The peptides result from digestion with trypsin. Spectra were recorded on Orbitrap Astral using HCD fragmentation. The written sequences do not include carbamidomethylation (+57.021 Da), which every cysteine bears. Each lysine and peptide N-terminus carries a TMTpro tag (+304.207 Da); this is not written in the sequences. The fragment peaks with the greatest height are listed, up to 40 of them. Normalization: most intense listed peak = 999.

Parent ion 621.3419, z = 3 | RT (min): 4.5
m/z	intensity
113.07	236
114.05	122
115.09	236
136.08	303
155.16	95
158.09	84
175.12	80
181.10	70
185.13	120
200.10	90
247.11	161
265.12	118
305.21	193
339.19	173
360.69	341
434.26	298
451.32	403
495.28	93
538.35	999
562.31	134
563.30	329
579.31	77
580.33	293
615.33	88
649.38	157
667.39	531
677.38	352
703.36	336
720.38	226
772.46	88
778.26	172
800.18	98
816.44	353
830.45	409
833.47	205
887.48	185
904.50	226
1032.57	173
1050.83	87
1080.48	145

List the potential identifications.
* EER[Deamidated]LAQYESK	90%

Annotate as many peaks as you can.
y2	538.35
y3	667.39
y4	830.45
y1	451.32
b4-NH3	816.44
b3++	360.69
b3-NH3	703.36
b2	563.30
immonium Y	136.08
b1	434.26
b3	720.38
b5	904.50
b4	833.47
cleaved tag	305.21
b5-NH3	887.48
b6	1032.57
y3-H2O	649.38
int LA	185.13
int AQ	200.10
parent-H2O+++	615.33